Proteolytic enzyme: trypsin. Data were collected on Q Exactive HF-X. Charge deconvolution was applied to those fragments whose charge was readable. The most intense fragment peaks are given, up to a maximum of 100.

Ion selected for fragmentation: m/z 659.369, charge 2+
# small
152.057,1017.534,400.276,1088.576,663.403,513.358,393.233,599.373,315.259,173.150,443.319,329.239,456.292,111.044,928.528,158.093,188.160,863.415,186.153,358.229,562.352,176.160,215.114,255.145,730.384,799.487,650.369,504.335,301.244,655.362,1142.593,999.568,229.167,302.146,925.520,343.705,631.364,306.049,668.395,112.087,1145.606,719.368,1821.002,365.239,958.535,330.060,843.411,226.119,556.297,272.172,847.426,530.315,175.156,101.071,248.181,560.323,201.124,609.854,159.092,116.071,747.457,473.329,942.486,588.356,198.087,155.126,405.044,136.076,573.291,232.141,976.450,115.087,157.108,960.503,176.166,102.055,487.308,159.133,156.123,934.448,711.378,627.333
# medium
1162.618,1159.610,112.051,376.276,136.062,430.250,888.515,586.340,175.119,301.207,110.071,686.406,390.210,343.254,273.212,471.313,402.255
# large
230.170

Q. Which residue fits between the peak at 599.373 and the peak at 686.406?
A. The gap comes to 87.033. The residue that fits is serine (S), residue mass 87.032.

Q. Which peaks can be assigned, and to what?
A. y(1) at 175.119; y(2) at 232.141; y(4) at 390.210; y(7) at 719.368; y(8) at 847.426; y(9) at 960.503; y(10) at 1017.534; b(1) at 301.207; b(2) at 358.229; b(3) at 471.313; b(4) at 599.373; b(5) at 686.406; b(6) at 799.487; b(7) at 928.528; b(8) at 999.568; y(1)-H2O at 157.108; y(1)-NH3 at 158.093; y(2)-NH3 at 215.114; y(3)-NH3 at 302.146; b(5)-H2O at 668.395; a(1) at 273.212; a(3) at 443.319; precursor-H2O^2 at 650.369; immonium Q at 101.071; immonium E at 102.055; immonium R-NH3 at 112.087; intact tag at 230.170

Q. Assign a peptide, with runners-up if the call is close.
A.
  (+229.16)-AGLQSLEASGR (0.99)